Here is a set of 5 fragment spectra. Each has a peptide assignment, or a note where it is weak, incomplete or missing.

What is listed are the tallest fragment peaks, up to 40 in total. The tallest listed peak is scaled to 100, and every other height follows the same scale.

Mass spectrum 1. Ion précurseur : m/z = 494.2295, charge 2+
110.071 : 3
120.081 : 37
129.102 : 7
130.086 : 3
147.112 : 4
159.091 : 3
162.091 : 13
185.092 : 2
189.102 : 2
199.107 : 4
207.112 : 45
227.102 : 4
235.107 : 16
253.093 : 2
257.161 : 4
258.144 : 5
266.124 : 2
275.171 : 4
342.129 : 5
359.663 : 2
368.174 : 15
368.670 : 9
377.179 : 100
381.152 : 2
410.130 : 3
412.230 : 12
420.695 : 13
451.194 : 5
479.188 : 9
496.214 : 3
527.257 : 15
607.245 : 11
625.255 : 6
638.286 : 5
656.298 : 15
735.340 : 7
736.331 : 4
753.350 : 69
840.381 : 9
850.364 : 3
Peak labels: {"y1 +K": 147.112, "y2 +Q": 275.171, "y3 +H": 412.230, "y4 +D": 527.257, "y5 +E": 656.298, "y6 +P": 753.350, "y6^2": 377.179, "y7 +S": 840.381, "y7^2": 420.695, "b2 +FS": 235.107, "y1-H2O": 129.102, "y1-NH3": 130.086, "y2-H2O": 257.161, "y2-NH3": 258.144, "y5-H2O": 638.286, "y6-H2O": 735.340, "y6-NH3": 736.331, "y6-H2O^2": 368.174, "a2": 207.112, "int(SP)": 185.092, "int(PE-CO)": 199.107, "int(PE)": 227.102, "int(DH)": 253.093, "int(HQ)": 266.124, "int(PED)": 342.129, "int(DHQ)": 381.152, "int(PEDH)": 479.188, "int(PEDHQ)": 607.245, "imm(H)": 110.071, "imm(F)": 120.081}
Peptide call: FSPEDHQK - 99%
Organism: Homo sapiens

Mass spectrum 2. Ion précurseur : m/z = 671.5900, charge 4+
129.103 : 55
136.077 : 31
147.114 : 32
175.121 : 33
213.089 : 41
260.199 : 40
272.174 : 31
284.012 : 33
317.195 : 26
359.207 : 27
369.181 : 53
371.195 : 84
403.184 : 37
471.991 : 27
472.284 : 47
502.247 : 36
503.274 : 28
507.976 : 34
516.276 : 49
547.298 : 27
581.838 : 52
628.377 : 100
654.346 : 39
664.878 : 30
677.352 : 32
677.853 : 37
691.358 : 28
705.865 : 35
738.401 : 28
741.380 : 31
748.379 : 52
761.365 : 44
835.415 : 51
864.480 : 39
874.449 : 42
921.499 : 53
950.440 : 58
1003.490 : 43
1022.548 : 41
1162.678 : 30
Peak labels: {"y1 +R": 175.121, "y2 +P": 272.174, "y3 +S": 359.207, "y8": 864.480, "y9 +G": 921.499, "y10 +T": 1022.548, "y11^2 +A": 547.298, "y13^2 +PY": 677.352, "y14^2 +G": 705.865, "y15^2 +A": 741.380, "b7": 761.365, "b8 +L": 874.449, "b9 +E": 1003.490, "b9^2": 502.247, "imm(Y)": 136.077, "y13^2 M+1": 677.853}
Peptide call: ERPAGSYLEAQAGPYATGPASHISPR - 99%
Organism: Homo sapiens

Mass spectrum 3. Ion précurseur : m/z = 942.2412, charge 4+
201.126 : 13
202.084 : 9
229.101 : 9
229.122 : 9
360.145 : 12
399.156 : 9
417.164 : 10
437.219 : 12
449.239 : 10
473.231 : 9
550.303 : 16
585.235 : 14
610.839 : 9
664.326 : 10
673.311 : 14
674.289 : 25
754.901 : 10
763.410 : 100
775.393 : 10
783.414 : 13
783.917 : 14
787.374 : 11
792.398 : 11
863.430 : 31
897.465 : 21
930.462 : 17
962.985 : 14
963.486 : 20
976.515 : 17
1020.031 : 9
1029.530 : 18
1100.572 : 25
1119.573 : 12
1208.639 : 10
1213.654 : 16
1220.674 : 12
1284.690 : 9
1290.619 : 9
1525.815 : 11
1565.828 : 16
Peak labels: {"y5": 449.239, "y7 +SQ": 664.326, "y8 +Q": 792.398, "y9 +A": 863.430, "y10 +I": 976.515, "y15": 1525.815, "y15^2": 763.410, "y15-NH3^2": 754.901, "int(PPQN)": 437.219, "int(PPQNL)": 550.303}
Peptide call: MGFNRPSKIQENALPLMLAEPPQNLIAQSQSGTGK - 60%

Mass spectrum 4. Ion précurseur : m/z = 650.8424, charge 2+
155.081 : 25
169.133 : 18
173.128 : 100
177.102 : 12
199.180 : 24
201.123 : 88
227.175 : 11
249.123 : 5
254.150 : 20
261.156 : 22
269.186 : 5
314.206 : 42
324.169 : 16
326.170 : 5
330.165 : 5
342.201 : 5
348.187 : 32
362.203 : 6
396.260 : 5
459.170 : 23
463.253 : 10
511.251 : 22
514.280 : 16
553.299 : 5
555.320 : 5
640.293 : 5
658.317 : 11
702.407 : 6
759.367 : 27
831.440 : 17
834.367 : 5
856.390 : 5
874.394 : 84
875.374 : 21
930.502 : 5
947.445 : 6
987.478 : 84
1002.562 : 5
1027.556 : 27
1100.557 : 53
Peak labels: {"y2 +NK": 261.156, "y3 +S": 348.187, "y4 +Y": 511.251, "y5 +F": 658.317, "y6 +T": 759.367, "y7 +N(deam)": 874.394, "y8 +I": 987.478, "y9 +I": 1100.557, "b2 +SL": 201.123, "b3 +I": 314.206, "y7-H2O": 856.390, "a2": 173.128, "int(LI-CO)": 199.180, "int(LI)": 227.175, "int(TF)": 249.123, "int(IN(deam)T)": 330.165, "int(IIN(deam))": 342.201}
Peptide call: SLIIN(deam)TFYSNK - 99%

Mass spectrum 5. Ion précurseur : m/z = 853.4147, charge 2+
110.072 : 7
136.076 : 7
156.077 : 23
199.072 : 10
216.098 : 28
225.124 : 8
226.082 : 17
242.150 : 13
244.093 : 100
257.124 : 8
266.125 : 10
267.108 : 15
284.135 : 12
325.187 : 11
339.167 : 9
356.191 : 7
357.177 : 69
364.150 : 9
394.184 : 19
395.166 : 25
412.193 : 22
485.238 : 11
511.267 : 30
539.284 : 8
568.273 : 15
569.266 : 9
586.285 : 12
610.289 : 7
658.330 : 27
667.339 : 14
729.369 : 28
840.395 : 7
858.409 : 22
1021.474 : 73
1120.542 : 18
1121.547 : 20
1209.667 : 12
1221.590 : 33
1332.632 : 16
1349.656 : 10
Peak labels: {"y1 +H": 156.077, "y2 +Q": 284.135, "y3 +Q": 412.193, "y4 +V": 511.267, "y5 +F": 658.330, "y6 +A": 729.369, "y7 +E": 858.409, "y8 +Y": 1021.474, "y9 +V": 1120.542, "y10 +T": 1221.590, "y11 +Q": 1349.656, "b2 +NE": 244.093, "b3 +L": 357.177, "b4 +Q": 485.238, "b5 +T": 586.285, "y2-H2O": 266.125, "y2-NH3": 267.108, "y3-H2O": 394.184, "y3-NH3": 395.166, "y7-H2O": 840.395, "y11-NH3": 1332.632, "b2-H2O": 226.082, "b3-H2O": 339.167, "b5-H2O": 568.273, "b6-H2O": 667.339, "a2": 216.098, "int(LQ)": 242.150, "int(QQ)": 257.124, "int(VQQ)": 356.191, "int(YEA)": 364.150, "imm(H)": 110.072, "imm(Y)": 136.076, "y9 M+1": 1121.547}
Peptide call: NELQTVYEAFVQQH - 99%
Organism: Homo sapiens

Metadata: Organism(s): Homo sapiens. Method used for fragmentation: HCD.